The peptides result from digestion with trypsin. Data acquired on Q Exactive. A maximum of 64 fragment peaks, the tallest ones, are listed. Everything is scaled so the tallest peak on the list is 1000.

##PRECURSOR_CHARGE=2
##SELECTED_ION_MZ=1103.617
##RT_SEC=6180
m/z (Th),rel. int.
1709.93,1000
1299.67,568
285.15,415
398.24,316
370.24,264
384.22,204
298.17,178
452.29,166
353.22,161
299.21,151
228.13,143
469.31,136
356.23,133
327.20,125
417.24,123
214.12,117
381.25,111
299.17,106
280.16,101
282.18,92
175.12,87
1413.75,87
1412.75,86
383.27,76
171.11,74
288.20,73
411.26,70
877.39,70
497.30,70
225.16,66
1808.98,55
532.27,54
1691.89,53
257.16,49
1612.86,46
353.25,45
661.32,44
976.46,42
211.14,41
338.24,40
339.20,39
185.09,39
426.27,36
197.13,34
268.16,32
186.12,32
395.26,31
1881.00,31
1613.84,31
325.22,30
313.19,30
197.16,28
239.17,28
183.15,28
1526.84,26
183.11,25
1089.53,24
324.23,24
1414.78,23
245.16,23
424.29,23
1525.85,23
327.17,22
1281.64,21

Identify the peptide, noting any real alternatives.
- LGGVAVPSLIPLLVSEEDEIR (prob. 99%)

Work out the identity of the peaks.
m/z 175.12: y1
m/z 288.20: y2
m/z 417.24: y3
m/z 532.27: y4
m/z 661.32: y5
m/z 877.39: y7
m/z 976.46: y8
m/z 1089.53: y9
m/z 1299.67: y11
m/z 1412.75: y12
m/z 1525.85: y13
m/z 1612.86: y14
m/z 1709.93: y15
m/z 1808.98: y16
m/z 171.11: b2
m/z 228.13: b3
m/z 327.20: b4
m/z 398.24: b5
m/z 497.30: b6
m/z 1691.89: y15-H2O
m/z 299.21: a4
m/z 370.24: a5
m/z 469.31: a6
m/z 183.15: internal IP-CO
m/z 185.09: internal PS
m/z 197.13: internal VP
m/z 211.14: internal IP
m/z 214.12: internal GGV
m/z 268.16: internal AVP
m/z 280.16: internal PSL-H2O
m/z 285.15: internal GGVA
m/z 298.17: internal PSL
m/z 324.23: internal LIP
m/z 411.26: internal PSLI
m/z 1413.75: y12 isotope
m/z 1526.84: y13 isotope

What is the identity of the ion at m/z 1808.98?
The ion observed at m/z 1808.98 is y16. It represents the last 16 residues (VPSLIPLLVSEEDEIR), charge 1+.

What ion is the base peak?
At m/z 1709.93: y15, corresponding to the last 15 residues (PSLIPLLVSEEDEIR), charge 1+.

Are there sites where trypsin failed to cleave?
Zero.

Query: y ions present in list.
y1, y2, y3, y4, y5, y7, y8, y9, y11, y12, y13, y14, y15 and y16.